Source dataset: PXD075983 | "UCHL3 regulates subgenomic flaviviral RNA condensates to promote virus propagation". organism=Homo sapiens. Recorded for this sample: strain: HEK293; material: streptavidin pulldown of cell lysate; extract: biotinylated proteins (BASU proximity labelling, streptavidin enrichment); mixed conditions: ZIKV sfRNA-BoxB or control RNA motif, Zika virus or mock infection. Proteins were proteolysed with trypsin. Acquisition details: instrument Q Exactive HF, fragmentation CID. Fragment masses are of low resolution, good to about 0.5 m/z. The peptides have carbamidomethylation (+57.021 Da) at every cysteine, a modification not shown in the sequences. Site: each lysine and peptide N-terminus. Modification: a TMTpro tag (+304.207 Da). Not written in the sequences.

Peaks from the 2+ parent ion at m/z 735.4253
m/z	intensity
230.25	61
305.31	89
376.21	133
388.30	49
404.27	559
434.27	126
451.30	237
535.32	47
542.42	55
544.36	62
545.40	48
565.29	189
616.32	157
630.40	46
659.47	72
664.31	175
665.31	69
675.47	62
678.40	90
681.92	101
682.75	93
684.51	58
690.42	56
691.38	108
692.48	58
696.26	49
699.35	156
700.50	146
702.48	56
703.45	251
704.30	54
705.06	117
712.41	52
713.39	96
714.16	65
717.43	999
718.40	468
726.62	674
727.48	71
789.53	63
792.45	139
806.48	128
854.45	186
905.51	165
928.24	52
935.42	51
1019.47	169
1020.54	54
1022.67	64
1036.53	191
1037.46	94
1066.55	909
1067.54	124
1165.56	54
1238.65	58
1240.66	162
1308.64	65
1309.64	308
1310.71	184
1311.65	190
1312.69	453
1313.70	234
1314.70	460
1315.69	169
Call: ETEQINK (very likely) or ETEQLNK (long shot)
I/L variants: identical fragment masses.
Mods: only the fixed ones; Calculated monoisotopic mass: 1468.8383 Da; Precursor error: -1.5 ppm; Intensity explained: 25%; Bonds covered: 6 of 6; Precursor neutral mass: 1468.836 Da
Fragment ions, taking the likeliest candidate: y1 +K = 451.30, y2 +N = 565.29, y3 +I = 678.40, y4 +Q = 806.48, y5 +E = 935.42, y6 +T = 1036.53, b1 +E = 434.27, b2 +T = 535.32, b3 +E = 664.31, b4 +Q = 792.45, b5 +I = 905.51, b6 +N = 1019.47, y4-17 = 789.53, precursor-18^2+ = 726.62, b3 13C = 665.31, b6 13C = 1020.54, y6 13C = 1037.46